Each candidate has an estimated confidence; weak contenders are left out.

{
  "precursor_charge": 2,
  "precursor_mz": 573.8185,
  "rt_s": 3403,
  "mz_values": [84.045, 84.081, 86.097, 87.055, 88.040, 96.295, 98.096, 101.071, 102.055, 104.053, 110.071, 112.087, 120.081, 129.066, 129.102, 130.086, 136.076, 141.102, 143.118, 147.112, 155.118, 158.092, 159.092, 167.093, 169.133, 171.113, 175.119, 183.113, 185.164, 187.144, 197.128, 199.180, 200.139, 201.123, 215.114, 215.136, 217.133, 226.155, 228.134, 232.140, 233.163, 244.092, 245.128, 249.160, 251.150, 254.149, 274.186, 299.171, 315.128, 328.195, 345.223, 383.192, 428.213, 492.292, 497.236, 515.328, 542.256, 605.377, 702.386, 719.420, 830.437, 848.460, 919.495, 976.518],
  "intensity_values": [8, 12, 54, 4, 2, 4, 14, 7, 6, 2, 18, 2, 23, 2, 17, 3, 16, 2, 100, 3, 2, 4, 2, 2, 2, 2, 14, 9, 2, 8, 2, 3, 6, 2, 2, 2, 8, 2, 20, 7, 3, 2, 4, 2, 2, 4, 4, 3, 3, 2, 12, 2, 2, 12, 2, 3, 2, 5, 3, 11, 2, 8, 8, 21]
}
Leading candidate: [+57.0215]-LGAENIFLGR 90%
Mods: carbamidomethylation on the N-terminus | Formula: C51H83N15O15 | Share of listed intensity explained: 68% | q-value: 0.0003 | Protein match: PTS system mannitol-specific EIICBA component (mtlA, P00550) | Location: 496-505 | Order not shown by the fragments: none
Peak labels: 84.045 E-H2O immonium; 86.097 L/I immonium; 87.055 N immonium; 101.071 GA-CO internal; 102.055 E immonium; 112.087 R-NH3 immonium; 120.081 F immonium; 129.066 GA internal; 143.118 a1+; 158.092 y1-NH3+; 171.113 b1+; 175.119 y1+; 200.139 a2+; 215.114 y2-NH3+; 228.134 b2+; 232.140 y2+; 244.092 EN internal; 299.171 b3+; 315.128 AEN internal; 328.195 y3-NH3+; 345.223 y3+; 428.213 b4+; 492.292 y4+; 542.256 b5+; 605.377 y5+; 702.386 y6-NH3+; 719.420 y6+; 848.460 y7+; 919.495 y8+; 976.518 y9+

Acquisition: Species: Escherichia coli. The protein sample was treated with trypsin for digestion. Note that the data were acquired on Q Exactive with HCD fragmentation.